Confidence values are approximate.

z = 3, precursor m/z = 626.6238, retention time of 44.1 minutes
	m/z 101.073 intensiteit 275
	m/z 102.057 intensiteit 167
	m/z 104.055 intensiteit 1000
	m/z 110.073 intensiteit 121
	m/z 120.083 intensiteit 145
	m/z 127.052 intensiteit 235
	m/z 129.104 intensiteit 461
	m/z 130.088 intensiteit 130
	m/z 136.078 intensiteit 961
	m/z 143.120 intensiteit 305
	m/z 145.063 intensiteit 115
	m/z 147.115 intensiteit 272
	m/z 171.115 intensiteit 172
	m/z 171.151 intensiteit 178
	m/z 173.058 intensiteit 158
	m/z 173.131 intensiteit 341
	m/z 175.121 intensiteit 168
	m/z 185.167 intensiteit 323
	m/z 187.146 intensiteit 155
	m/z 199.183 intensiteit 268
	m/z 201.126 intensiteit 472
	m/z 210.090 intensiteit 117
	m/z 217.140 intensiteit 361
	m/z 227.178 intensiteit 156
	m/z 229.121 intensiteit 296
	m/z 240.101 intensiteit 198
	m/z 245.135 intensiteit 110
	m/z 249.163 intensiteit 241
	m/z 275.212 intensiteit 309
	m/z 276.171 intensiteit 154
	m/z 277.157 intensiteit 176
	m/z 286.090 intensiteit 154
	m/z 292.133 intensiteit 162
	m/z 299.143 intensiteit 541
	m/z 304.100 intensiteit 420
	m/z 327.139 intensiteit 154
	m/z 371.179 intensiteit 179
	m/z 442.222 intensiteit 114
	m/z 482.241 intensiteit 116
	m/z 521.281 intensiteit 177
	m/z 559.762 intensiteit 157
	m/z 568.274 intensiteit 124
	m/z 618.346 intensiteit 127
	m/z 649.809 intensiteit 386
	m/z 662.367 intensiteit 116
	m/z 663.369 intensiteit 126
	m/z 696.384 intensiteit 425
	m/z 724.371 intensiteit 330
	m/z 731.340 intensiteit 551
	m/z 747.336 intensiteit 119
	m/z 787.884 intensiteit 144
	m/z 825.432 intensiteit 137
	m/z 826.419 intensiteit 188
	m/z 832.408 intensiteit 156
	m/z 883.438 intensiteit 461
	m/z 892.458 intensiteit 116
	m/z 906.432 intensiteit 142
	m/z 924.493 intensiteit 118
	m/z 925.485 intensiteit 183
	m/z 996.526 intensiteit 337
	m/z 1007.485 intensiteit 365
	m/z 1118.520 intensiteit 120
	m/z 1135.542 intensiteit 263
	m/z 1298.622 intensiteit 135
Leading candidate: GDMIYYQDEEIMDKK
Reliability: 99%
Molecular formula: C81H124N18O29S2
Error: +14.5 ppm
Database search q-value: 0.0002
Species: Carnobacterium maltaromaticum
Order not shown by the fragments: G1-D2, E9-I11, M12-D13
Peaks accounted for:
	m/z 101.073 intensiteit 275 imm. Q
	m/z 102.057 intensiteit 167 imm. E
	m/z 104.055 intensiteit 1000 imm. M
	m/z 110.073 intensiteit 121 unassigned
	m/z 120.083 intensiteit 145 unassigned
	m/z 127.052 intensiteit 235 unassigned
	m/z 129.104 intensiteit 461 y1-H2O
	m/z 130.088 intensiteit 130 y1-NH3
	m/z 136.078 intensiteit 961 imm. Y
	m/z 143.120 intensiteit 305 unassigned
	m/z 145.063 intensiteit 115 a2
	m/z 147.115 intensiteit 272 y1
	m/z 171.115 intensiteit 172 unassigned
	m/z 171.151 intensiteit 178 unassigned
	m/z 173.058 intensiteit 158 b2
	m/z 173.131 intensiteit 341 unassigned
	m/z 175.121 intensiteit 168 unassigned
	m/z 185.167 intensiteit 323 unassigned
	m/z 187.146 intensiteit 155 unassigned
	m/z 199.183 intensiteit 268 unassigned
	m/z 201.126 intensiteit 472 unassigned
	m/z 210.090 intensiteit 117 unassigned
	m/z 217.140 intensiteit 361 unassigned
	m/z 227.178 intensiteit 156 unassigned
	m/z 229.121 intensiteit 296 unassigned
	m/z 240.101 intensiteit 198 unassigned
	m/z 245.135 intensiteit 110 unassigned
	m/z 249.163 intensiteit 241 unassigned
	m/z 275.212 intensiteit 309 y2
	m/z 276.171 intensiteit 154 unassigned
	m/z 277.157 intensiteit 176 unassigned
	m/z 286.090 intensiteit 154 b3-H2O
	m/z 292.133 intensiteit 162 unassigned
	m/z 299.143 intensiteit 541 unassigned
	m/z 304.100 intensiteit 420 b3
	m/z 327.139 intensiteit 154 unassigned
	m/z 371.179 intensiteit 179 unassigned
	m/z 442.222 intensiteit 114 unassigned
	m/z 482.241 intensiteit 116 unassigned
	m/z 521.281 intensiteit 177 y4
	m/z 559.762 intensiteit 157 y9-NH3^2+
	m/z 568.274 intensiteit 124 y9^2+
	m/z 618.346 intensiteit 127 unassigned
	m/z 649.809 intensiteit 386 y10^2+
	m/z 662.367 intensiteit 116 unassigned
	m/z 663.369 intensiteit 126 unassigned
	m/z 696.384 intensiteit 425 unassigned
	m/z 724.371 intensiteit 330 unassigned
	m/z 731.340 intensiteit 551 y11^2+
	m/z 747.336 intensiteit 119 unassigned
	m/z 787.884 intensiteit 144 y12^2+
	m/z 825.432 intensiteit 137 unassigned
	m/z 826.419 intensiteit 188 unassigned
	m/z 832.408 intensiteit 156 unassigned
	m/z 883.438 intensiteit 461 unassigned
	m/z 892.458 intensiteit 116 y7
	m/z 906.432 intensiteit 142 unassigned
	m/z 924.493 intensiteit 118 unassigned
	m/z 925.485 intensiteit 183 unassigned
	m/z 996.526 intensiteit 337 unassigned
	m/z 1007.485 intensiteit 365 y8
	m/z 1118.520 intensiteit 120 y9-NH3
	m/z 1135.542 intensiteit 263 y9
	m/z 1298.622 intensiteit 135 unassigned

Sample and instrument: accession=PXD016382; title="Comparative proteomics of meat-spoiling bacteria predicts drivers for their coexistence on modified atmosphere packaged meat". Sample conditions: material: bacterial cells; medium: meat simulation medium; time: exponential growth phase. Enzyme used for proteolysis: trypsin. Mass spectrometer: Q Exactive HF-X. Fragmentation method: HCD.